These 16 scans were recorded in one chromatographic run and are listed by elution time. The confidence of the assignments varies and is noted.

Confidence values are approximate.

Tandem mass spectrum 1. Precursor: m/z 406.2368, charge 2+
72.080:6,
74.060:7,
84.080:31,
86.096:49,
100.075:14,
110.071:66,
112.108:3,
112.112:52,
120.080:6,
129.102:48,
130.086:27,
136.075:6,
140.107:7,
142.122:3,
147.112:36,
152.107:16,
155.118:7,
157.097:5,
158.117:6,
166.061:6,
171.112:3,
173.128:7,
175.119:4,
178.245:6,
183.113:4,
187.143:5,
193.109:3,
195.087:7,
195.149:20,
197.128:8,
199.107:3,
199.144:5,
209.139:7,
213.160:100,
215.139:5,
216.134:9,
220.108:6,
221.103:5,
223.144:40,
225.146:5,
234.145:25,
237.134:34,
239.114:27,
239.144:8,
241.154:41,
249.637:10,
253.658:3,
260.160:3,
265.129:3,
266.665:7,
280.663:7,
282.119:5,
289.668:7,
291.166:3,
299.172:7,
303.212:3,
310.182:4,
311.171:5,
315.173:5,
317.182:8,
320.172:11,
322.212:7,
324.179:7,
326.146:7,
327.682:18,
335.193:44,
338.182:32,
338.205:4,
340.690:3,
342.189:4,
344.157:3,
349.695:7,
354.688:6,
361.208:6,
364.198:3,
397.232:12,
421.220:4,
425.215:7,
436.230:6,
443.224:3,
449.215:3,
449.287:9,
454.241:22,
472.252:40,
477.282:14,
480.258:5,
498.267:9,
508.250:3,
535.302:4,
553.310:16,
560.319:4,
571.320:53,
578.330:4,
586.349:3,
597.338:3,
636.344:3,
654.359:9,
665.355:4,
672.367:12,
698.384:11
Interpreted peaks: -
ID: none found

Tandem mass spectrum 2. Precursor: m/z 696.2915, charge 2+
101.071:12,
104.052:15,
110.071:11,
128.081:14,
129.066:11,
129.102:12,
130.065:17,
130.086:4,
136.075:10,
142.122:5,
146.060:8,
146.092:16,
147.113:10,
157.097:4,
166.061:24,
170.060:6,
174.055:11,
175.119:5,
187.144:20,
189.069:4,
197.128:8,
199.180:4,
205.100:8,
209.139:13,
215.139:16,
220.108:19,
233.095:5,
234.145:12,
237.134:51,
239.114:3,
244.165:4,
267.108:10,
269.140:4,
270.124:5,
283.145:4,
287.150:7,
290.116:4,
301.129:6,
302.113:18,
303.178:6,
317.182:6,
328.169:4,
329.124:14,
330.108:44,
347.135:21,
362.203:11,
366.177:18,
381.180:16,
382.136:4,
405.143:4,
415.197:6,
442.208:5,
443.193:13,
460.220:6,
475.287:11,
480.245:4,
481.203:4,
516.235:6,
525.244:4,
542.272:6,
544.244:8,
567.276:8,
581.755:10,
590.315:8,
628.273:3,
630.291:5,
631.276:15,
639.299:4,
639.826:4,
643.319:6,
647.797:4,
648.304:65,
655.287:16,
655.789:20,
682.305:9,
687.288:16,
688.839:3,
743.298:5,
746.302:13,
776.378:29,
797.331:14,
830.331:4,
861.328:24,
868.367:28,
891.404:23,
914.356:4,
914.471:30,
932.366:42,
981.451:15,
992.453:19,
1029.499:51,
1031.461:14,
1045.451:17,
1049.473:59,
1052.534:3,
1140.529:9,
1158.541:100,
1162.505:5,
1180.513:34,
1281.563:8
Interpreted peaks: y(1) at 147.113, y(2) at 234.145, y(3) at 381.180, y(4) at 544.244, y(5) at 631.276, y(6) at 746.302, y(7) at 861.328, y(8) at 932.366, y(9) at 1045.451, b(2) at 347.135, b(3) at 460.220, y(1)-H2O at 129.102, y(1)-NH3 at 130.086, y(3)-CH4SO at 317.182, y(4)-CH4SO at 480.245, y(5)-CH4SO at 567.276, y(6)-CH4SO at 682.305, y(7)-CH4SO at 797.331, y(8)-CH4SO at 868.367, y(8)-H2O at 914.356, y(9)-CH4SO at 981.451, b(2)-H2O at 329.124, b(2)-NH3 at 330.108, b(3)-H2O at 442.208, b(3)-NH3 at 443.193, b(5)-H2O at 628.273, b(6)-H2O at 743.298, b(7)-H2O at 830.331, a(1) at 101.071, precursor-H2O++ at 687.288, Imm-M at 104.052, Imm-Y at 136.075
ID: QW(diox)IADDSYM(ox)SK
Probability: 90%
Other possibilities: none found
Modifications: dioxidation on W2 and oxidation on M9
Calculated monoisotopic mass: 1390.5711 Da
Precursor error: -1.9 ppm
Bond coverage: 9 of 10
Stretches of unproven order: Q1-W2

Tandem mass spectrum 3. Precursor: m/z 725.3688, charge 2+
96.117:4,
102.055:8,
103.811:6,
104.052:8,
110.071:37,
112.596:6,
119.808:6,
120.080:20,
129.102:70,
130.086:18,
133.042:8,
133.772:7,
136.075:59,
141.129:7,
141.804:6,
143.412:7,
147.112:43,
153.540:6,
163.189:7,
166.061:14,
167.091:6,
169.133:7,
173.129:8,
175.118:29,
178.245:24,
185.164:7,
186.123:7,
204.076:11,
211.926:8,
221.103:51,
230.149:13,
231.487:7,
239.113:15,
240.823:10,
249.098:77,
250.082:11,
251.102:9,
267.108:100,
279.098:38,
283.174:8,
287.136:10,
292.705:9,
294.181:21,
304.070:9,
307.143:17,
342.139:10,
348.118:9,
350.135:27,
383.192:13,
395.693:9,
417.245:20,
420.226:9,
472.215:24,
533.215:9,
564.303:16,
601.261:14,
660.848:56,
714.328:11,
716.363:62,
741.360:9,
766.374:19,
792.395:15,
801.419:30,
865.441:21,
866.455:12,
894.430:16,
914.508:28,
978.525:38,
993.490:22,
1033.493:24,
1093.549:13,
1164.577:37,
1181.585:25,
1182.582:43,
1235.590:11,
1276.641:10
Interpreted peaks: -
ID: no peptide assigned

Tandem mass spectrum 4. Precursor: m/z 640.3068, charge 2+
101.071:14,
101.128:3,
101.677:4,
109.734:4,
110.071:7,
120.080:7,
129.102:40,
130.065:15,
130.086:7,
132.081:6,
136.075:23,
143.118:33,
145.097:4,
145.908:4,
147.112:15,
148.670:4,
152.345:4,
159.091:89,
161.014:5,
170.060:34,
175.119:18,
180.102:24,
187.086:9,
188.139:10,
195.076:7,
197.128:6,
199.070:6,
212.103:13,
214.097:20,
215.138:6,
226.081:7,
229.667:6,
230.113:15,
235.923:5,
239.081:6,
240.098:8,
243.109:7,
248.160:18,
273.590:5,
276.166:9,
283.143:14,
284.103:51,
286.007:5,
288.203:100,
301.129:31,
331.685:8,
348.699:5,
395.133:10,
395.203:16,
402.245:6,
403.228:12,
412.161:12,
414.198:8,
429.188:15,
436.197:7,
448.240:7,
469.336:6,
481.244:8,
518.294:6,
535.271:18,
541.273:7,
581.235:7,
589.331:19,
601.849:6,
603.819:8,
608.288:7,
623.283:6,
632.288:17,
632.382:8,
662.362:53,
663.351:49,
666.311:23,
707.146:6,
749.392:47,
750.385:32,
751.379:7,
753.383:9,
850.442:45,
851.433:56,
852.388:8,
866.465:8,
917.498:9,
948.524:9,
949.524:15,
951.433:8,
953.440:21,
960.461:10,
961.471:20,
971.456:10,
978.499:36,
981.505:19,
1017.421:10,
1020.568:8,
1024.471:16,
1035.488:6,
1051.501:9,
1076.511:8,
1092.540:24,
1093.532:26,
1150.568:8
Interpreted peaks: y(1) at 175.119, y(2) at 288.203, y(3) at 402.245, y(5) at 662.362, y(5)++ at 331.685, y(6) at 749.392, y(7) at 850.442, y(8) at 978.499, y(9) at 1092.540, b(2) at 301.129, b(3) at 429.188, y(8)-NH3 at 961.471, y(8)-NH3++ at 481.244, b(2)-NH3 at 284.103, b(3)-NH3 at 412.161, int(QTSP) at 414.198, Imm-Q at 101.071, Imm-Y at 136.075, Imm-W at 159.091
ID: WNQTSPYNLR as its M+1 isotope
Probability: 65%
Other possibilities: WNQTSPYN(deam)LR (confidence 15%)

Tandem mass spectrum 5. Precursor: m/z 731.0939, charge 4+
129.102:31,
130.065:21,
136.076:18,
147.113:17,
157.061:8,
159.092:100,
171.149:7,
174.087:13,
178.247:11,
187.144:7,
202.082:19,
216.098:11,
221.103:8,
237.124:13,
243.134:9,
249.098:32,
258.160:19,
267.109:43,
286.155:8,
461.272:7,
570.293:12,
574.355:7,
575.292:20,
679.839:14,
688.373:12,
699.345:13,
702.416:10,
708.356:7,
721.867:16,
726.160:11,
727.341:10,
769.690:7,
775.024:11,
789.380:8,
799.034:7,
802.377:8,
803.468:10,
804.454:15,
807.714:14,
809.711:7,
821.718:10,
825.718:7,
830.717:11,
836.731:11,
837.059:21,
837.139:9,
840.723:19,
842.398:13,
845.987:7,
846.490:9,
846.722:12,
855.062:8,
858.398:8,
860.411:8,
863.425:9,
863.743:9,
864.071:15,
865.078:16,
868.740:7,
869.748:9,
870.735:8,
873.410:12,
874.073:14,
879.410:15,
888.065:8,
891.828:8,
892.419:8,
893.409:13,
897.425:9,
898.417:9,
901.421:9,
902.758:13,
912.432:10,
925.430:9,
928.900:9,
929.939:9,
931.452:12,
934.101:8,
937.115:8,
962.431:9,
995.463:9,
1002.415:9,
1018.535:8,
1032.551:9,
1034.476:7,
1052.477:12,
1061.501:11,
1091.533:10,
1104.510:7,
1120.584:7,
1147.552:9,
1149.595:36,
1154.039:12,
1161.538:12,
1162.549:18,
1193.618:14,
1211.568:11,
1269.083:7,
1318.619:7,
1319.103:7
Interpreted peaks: y(1) at 147.113, y(4) at 461.272, y(5) at 574.355, y(6) at 702.416, y(7) at 803.468, y(17)++ at 1052.477, b(5) at 575.292, b(6) at 688.373, b(8) at 931.452, b(15)++ at 928.900, b(16)++ at 1002.415, y(1)-H2O at 129.102, y(14)-NH3++ at 863.425, Imm-Y at 136.076
ID: KVMSELQDMDESHYYM(ox)ITQLDAKK as its M+2 isotope
Probability: 85%
Other possibilities: KVMSELQDM(ox)DESHYYMITQLDAKK as its M+2 isotope (confidence 5%)
Modifications: oxidation on M16
Calculated monoisotopic mass: 2918.3500 Da
Bond coverage: 11 of 23
Stretches of unproven order: K1-E5, M9-Y15, D21-K23

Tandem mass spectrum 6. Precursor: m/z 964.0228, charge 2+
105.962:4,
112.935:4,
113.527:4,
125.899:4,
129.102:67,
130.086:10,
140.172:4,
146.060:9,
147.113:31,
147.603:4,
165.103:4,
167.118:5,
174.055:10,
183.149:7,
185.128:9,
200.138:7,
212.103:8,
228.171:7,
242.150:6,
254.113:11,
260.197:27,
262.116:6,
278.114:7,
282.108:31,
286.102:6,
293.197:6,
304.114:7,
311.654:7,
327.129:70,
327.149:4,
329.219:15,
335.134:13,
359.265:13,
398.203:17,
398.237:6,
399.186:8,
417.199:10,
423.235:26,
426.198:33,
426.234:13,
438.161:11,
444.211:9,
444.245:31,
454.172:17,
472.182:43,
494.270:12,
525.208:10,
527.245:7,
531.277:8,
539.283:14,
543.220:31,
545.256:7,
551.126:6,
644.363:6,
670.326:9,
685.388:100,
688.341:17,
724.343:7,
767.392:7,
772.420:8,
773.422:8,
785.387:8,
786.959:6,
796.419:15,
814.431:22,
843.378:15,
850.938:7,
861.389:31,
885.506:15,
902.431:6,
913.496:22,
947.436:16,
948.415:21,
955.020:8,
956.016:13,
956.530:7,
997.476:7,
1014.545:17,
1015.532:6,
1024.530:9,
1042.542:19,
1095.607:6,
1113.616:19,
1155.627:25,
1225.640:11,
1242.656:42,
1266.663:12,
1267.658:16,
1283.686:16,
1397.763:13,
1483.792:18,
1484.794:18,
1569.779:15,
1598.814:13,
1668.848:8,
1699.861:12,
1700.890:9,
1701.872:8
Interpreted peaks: y(1) at 147.113, y(2) at 260.197, y(3) at 359.265, y(6) at 685.388, y(7) at 814.431, y(8) at 913.496, y(9) at 1042.542, y(10) at 1155.627, y(11) at 1283.686, y(13) at 1483.792, y(14) at 1598.814, y(15) at 1699.861, b(2) at 228.171, b(3) at 329.219, b(4) at 444.245, b(5) at 531.277, b(6) at 644.363, b(7) at 772.420, b(8) at 885.506, b(9) at 1014.545, b(10) at 1113.616, b(11) at 1242.656, y(1)-H2O at 129.102, y(1)-NH3 at 130.086, y(7)-H2O at 796.419, y(9)-H2O at 1024.530, y(11)-NH3 at 1266.663, b(4)-H2O at 426.234, b(10)-H2O at 1095.607, b(11)-NH3 at 1225.640, precursor-H2O++ at 955.020, int(TN(deam)S-H2O) at 286.102, int(TN(deam)S) at 304.114, int(PND) at 327.129, int(TN(deam)SI) at 417.199, int(PNDV) at 426.198, int(N(deam)SIQ) at 444.211, int(PNDVI) at 539.283, y(11)-NH3 isotope at 1267.658, y(13) isotope at 1484.794
ID: KVTN(deam)SIQLEVEPNDVIK
Probability: 99%
Other possibilities: none found
Modifications: deamidation on N4
Calculated monoisotopic mass: 1926.0310 Da
Precursor error: +0.0 ppm
Bond coverage: 13 of 16
Stretches of unproven order: K1-V2, P12-D14

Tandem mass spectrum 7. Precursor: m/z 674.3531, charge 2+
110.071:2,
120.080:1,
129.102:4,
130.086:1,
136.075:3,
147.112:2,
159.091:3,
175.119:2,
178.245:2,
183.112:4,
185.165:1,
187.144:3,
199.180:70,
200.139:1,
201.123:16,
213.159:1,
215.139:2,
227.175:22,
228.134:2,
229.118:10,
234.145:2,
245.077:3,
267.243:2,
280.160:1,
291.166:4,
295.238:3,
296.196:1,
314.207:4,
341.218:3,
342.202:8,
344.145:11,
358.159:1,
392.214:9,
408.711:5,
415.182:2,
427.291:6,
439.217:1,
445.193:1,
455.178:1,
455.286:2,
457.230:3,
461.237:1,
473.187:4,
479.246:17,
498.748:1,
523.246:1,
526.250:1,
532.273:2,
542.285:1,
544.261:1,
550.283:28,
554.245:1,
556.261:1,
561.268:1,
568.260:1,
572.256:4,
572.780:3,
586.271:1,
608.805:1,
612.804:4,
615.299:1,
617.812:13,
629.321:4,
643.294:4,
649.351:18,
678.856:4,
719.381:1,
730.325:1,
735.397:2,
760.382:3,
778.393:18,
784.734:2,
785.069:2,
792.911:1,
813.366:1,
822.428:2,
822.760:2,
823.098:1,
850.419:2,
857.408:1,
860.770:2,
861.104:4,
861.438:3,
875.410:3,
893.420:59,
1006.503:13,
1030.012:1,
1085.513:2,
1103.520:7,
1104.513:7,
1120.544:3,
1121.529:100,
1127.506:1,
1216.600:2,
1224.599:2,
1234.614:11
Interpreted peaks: y(1) at 147.112, y(2) at 234.145, y(3) at 291.166, y(4) at 392.214, y(5) at 479.246, y(6) at 550.283, y(7) at 649.351, y(8) at 778.393, y(9) at 893.420, y(10) at 1006.503, y(11) at 1121.529, y(11)++ at 561.268, y(12) at 1234.614, y(12)++ at 617.812, b(2) at 227.175, b(3) at 342.202, b(4) at 455.286, y(1)-H2O at 129.102, y(1)-NH3 at 130.086, y(5)-H2O at 461.237, y(6)-H2O at 532.273, y(8)-H2O at 760.382, y(9)-H2O at 875.410, y(11)-H2O at 1103.520, y(11)-NH3 at 1104.513, y(12)-H2O at 1216.600, y(12)-H2O++ at 608.805, a(2) at 199.180, a(3) at 314.207, a(4) at 427.291, int(LN(deam)-CO) at 201.123, int(LN(deam)) at 229.118, int(DE) at 245.077, int(N(deam)LD) at 344.145, int(LDE) at 358.159, int(DEVA) at 415.182, int(LN(deam)LD) at 457.230, int(N(deam)LDE) at 473.187
ID: ILN(deam)LDEVASTGSK
Probability: 99%
Other possibilities: none found
Modifications: deamidation on N3
Calculated monoisotopic mass: 1346.6929 Da
Precursor error: -0.9 ppm
Bond coverage: 12 of 12
Stretches of unproven order: none

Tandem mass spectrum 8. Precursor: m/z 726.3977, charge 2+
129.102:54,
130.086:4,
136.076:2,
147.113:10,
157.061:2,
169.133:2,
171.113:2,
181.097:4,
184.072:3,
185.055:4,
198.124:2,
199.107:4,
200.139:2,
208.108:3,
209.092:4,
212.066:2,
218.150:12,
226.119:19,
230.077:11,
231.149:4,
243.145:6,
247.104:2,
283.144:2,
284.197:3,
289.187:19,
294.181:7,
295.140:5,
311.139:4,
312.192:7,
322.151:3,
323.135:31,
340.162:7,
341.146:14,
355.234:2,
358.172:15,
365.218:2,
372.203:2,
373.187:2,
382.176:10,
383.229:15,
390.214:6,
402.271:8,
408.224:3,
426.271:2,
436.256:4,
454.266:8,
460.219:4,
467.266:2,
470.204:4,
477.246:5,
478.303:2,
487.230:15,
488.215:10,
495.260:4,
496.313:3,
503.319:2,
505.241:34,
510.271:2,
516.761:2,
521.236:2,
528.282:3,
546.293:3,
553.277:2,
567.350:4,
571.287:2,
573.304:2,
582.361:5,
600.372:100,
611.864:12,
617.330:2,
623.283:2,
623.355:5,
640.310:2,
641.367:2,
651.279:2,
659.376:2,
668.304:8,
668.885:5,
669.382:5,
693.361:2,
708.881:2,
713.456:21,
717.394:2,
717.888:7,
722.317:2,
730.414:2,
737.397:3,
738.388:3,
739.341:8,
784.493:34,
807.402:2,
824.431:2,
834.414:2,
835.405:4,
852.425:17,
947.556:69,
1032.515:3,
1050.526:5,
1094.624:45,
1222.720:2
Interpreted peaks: y(1) at 147.113, y(2) at 218.150, y(3) at 289.187, y(4) at 402.271, y(5) at 503.319, y(6) at 600.372, y(7) at 713.456, y(8) at 784.493, y(9) at 947.556, y(10) at 1094.624, y(11) at 1222.720, y(11)++ at 611.864, y(12)++ at 669.382, b(2) at 230.077, b(3) at 358.172, b(4) at 505.241, b(5) at 668.304, b(6) at 739.341, b(7) at 852.425, b(9) at 1050.526, y(1)-H2O at 129.102, y(1)-NH3 at 130.086, y(2)-H2O at 200.139, y(6)-H2O at 582.361, b(2)-H2O at 212.066, b(3)-H2O at 340.162, b(3)-NH3 at 341.146, b(4)-H2O at 487.230, b(4)-NH3 at 488.215, b(5)-NH3 at 651.279, b(6)-NH3 at 722.317, b(7)-H2O at 834.414, b(7)-NH3 at 835.405, b(9)-H2O at 1032.515, b(9)-H2O++ at 516.761, b(10)-H2O++ at 573.304, a(4) at 477.246, a(5) at 640.310, a(7) at 824.431, precursor-H2O++ at 717.394, precursor-NH3++ at 717.888, int(PT-CO) at 171.113, int(PT-H2O) at 181.097, int(PT) at 199.107, int(FY-CO) at 283.144, int(IPT-H2O) at 294.181, int(FY) at 311.139, int(IPT) at 312.192, int(FYA) at 382.176, int(AIPT) at 383.229, int(PTIAA) at 454.266, int(FYAI) at 495.260, int(KFYA) at 510.271, Imm-Y at 136.076
ID: NN(deam)KFYAIPTIAAK
Probability: 55%
Other possibilities: N(deam)NKFYAIPTIAAK (confidence 45%)

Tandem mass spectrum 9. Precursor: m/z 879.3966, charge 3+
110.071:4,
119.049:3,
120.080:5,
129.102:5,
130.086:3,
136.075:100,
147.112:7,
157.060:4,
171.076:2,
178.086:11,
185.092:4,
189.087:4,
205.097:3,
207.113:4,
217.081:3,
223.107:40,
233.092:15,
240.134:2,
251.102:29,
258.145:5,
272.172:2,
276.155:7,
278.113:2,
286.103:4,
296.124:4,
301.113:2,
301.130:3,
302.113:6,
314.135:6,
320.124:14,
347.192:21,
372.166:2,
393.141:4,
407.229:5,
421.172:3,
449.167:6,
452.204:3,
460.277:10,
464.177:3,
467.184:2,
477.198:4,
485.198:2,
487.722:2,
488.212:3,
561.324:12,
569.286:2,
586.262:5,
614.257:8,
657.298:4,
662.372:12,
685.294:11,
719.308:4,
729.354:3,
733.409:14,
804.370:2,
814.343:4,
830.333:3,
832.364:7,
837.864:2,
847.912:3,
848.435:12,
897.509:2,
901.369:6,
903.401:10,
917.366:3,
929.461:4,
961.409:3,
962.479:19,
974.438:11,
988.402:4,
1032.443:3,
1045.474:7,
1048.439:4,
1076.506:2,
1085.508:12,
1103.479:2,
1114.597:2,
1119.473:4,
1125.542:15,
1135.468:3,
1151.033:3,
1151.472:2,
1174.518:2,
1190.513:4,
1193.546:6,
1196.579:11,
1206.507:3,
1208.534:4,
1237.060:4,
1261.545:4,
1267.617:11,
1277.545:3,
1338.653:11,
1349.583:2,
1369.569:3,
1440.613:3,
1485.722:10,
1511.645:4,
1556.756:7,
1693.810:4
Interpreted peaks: -
ID: no confident match

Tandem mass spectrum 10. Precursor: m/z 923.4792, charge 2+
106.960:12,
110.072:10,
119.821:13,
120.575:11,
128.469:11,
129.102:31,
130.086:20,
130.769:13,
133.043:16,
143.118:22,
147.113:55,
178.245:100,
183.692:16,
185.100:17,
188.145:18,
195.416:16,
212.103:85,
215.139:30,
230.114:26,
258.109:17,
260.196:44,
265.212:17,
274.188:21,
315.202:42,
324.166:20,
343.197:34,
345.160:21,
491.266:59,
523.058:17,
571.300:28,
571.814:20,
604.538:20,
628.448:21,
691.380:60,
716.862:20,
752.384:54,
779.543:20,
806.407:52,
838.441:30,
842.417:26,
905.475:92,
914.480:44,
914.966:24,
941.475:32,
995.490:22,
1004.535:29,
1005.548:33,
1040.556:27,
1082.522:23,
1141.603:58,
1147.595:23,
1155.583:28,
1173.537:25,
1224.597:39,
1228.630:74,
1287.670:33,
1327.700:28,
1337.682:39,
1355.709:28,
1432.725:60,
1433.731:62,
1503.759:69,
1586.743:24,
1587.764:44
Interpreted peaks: y(1) at 147.113, y(2) at 260.196, y(4) at 491.266, y(6) at 691.380, y(7) at 806.407, y(8) at 905.475, y(9) at 1004.535, y(10) at 1141.603, y(10)++ at 571.300, y(11) at 1228.630, y(13) at 1432.725, y(13)++ at 716.862, y(14) at 1503.759, y(14)++ at 752.384, b(3) at 230.114, b(4) at 343.197, b(9) at 842.417, b(10) at 941.475, b(11) at 1040.556, b(12) at 1155.583, b(14) at 1355.709, b(16) at 1586.743, y(1)-H2O at 129.102, y(1)-NH3 at 130.086, b(3)-H2O at 212.103, b(13)-H2O at 1224.597, b(14)-H2O at 1337.682, a(4) at 315.202, a(14) at 1327.700, precursor-H2O++ at 914.480, precursor-NH3++ at 914.966, int(SHV) at 324.166, int(IC(cam)A) at 345.160, Imm-H at 110.072, Imm-C(cam) at 133.043, y(13) isotope at 1433.731
ID: ATGIAGFSHVVDSIC(cam)AIK
Probability: 99%
Other possibilities: none found
Modifications: carbamidomethylation on C15
Calculated monoisotopic mass: 1844.9455 Da
Precursor error: -0.9 ppm
Bond coverage: 12 of 17
Peptide ends: one end was not made by the enzyme
Stretches of unproven order: A1-G3, G6-F7, S13-I14, C15-A16

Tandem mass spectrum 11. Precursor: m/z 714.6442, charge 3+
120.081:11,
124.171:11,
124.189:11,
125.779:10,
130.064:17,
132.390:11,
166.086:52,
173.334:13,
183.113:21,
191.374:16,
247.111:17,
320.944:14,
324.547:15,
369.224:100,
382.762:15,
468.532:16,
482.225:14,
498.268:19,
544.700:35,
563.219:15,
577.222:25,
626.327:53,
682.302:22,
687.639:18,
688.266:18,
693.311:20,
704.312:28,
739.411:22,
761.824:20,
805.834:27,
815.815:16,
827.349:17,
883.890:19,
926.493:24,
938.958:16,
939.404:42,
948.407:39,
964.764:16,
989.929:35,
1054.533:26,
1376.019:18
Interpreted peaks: y(3) at 369.224, y(4) at 498.268, y(5) at 626.327, y(6) at 739.411, y(8) at 1054.533, y(11)++ at 704.312, y(12)++ at 761.824, y(13)++ at 827.349, y(14)++ at 883.890, y(15)++ at 948.407, b(2) at 247.111, y(15)-H2O++ at 939.404, b(2)-CH4SO at 183.113, precursor-CH4SO+++ at 693.311
ID: VM(ox)ELMDTVDEWIQEPPR, carrying a calcium ion in place of two protons (+37.947 Da) at an undetermined site
Probability: 90%
Other possibilities: none found
Protein's organism: Prevotella intermedia

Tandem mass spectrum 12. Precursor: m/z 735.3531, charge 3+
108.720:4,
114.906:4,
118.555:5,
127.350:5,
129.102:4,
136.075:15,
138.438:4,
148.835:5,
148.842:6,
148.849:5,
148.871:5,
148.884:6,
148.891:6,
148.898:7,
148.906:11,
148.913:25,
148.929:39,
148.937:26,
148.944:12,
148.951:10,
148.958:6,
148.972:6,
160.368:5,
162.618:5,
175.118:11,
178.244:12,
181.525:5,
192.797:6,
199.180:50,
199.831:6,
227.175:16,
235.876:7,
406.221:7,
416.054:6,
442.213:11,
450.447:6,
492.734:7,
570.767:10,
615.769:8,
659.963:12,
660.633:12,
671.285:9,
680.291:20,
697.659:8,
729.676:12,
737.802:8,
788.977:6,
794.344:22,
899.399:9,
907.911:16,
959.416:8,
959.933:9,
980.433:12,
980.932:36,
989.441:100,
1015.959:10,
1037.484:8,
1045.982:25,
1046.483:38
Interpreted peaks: -
ID: no peptide assigned

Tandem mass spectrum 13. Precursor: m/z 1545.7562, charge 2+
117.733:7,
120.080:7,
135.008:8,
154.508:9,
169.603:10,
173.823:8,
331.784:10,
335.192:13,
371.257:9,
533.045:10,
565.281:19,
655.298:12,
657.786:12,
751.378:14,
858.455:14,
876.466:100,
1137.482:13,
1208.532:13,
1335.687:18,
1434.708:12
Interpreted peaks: y(3) at 335.192, y(5) at 565.281, y(8) at 876.466, y(13) at 1335.687, y(8)-H2O at 858.455, Imm-F at 120.080
ID: YPN(deam)GFSIENDLLLYDSTTGLPTLTETSK
Probability: 35%
Other possibilities: YPNGFSIENDLLLYDSTTGLPTLTETSK as its M+1 isotope (confidence 15%); YPNGFSIEN(deam)DLLLYDSTTGLPTLTETSK (confidence 5%)

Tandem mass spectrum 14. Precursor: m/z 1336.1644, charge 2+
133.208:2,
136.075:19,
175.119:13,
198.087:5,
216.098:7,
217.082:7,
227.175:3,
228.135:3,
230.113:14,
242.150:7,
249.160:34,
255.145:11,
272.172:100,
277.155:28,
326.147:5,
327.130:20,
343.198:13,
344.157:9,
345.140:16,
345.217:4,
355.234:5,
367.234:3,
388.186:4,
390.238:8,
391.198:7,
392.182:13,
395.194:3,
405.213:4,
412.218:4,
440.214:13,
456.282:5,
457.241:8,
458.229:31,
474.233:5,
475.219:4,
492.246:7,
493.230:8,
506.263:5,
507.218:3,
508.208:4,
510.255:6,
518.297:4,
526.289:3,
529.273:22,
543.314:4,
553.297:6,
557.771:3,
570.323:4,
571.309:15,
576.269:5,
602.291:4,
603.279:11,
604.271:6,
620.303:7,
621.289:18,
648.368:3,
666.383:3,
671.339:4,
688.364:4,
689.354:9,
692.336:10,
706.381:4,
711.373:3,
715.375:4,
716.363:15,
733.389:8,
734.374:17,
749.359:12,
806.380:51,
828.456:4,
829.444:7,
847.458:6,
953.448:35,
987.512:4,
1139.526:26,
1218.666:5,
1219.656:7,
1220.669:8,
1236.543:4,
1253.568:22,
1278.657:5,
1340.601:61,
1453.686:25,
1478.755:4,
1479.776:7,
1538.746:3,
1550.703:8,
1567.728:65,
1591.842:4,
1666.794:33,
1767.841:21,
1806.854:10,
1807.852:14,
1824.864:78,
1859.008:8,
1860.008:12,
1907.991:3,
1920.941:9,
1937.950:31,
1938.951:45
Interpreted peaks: y(1) at 175.119, y(2) at 272.172, y(5) at 529.273, y(6) at 692.336, y(7) at 749.359, y(8) at 806.380, y(9) at 953.448, y(10) at 1139.526, y(11) at 1253.568, y(12) at 1340.601, y(13) at 1453.686, y(14) at 1567.728, y(15) at 1666.794, y(16) at 1767.841, y(17) at 1824.864, y(18) at 1937.950, b(2) at 277.155, b(3) at 391.198, b(4) at 492.246, b(5) at 620.303, b(6) at 733.389, y(2)-NH3 at 255.145, y(11)-NH3 at 1236.543, y(14)-NH3 at 1550.703, y(17)-H2O at 1806.854, y(17)-NH3 at 1807.852, b(4)-H2O at 474.233, b(4)-NH3 at 475.219, b(5)-H2O at 602.291, b(5)-NH3 at 603.279, b(6)-H2O at 715.375, b(6)-NH3 at 716.363, b(7)-H2O at 828.456, b(7)-NH3 at 829.444, b(9)-NH3 at 987.512, a(2) at 249.160, int(NT-H2O) at 198.087, int(NT) at 216.098, int(LL) at 227.175, int(IN) at 228.135, int(TQ) at 230.113, int(QL) at 242.150, int(NTQ-H2O) at 326.147, int(TQL) at 343.198, int(NTQ) at 344.157, int(QLL) at 355.234, int(TQLL) at 456.282, int(INTQ) at 457.241, Imm-Y at 136.075, y(18) isotope at 1938.951
ID: YINTQLLGTVNLSNWFGGYAGEPR as its M+1 isotope
Probability: 70%
Other possibilities: YINTQ(deam)LLGTVNLSNWFGGYAGEPR (confidence 5%)

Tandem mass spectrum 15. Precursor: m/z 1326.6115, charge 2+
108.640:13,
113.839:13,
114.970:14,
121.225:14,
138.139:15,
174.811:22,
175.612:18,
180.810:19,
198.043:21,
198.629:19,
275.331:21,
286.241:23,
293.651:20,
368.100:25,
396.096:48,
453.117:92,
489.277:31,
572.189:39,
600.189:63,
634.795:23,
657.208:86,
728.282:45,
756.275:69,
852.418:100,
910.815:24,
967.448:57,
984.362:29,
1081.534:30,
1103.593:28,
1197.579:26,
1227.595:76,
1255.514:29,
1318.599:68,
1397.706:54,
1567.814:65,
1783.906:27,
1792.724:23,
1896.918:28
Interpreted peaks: y(4) at 489.277, y(7) at 852.418, y(8) at 967.448, y(10) at 1227.595, y(12) at 1397.706, y(14) at 1567.814, b(3) at 396.096, b(4) at 453.117, b(5) at 600.189, b(6) at 657.208, b(7) at 756.275, b(9) at 984.362, b(12) at 1255.514, a(3) at 368.100, a(5) at 572.189, a(7) at 728.282
ID: C(pyrocam)DHGFGVNNTGLAVFLDFSESINR
Probability: 70%
Other possibilities: none found

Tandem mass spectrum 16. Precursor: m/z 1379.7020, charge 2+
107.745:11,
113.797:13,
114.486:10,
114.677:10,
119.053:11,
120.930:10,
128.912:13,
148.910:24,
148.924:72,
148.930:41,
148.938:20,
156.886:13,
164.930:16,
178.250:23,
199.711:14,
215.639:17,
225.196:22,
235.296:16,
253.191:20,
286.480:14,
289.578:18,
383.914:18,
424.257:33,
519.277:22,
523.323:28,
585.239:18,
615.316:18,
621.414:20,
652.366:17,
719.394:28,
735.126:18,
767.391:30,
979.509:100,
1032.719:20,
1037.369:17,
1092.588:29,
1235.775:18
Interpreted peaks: y(5) at 519.277, y(7) at 719.394, y(9) at 979.509, y(10) at 1092.588, b(2) at 253.191, b(4) at 424.257, b(5) at 523.323, b(6) at 652.366, b(7) at 767.391, a(2) at 225.196
ID: (+26)-LLGNVEDSVLEEVQDIPYTVGESVK
Probability: 40%
Other possibilities: none found

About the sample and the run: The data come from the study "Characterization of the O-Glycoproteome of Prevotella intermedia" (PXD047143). Biological source: Prevotella intermedia ATCC 25611 = DSM 20706. Proteins were digested with trypsin. The experiment used Orbitrap Fusion Lumos as its mass spectrometer.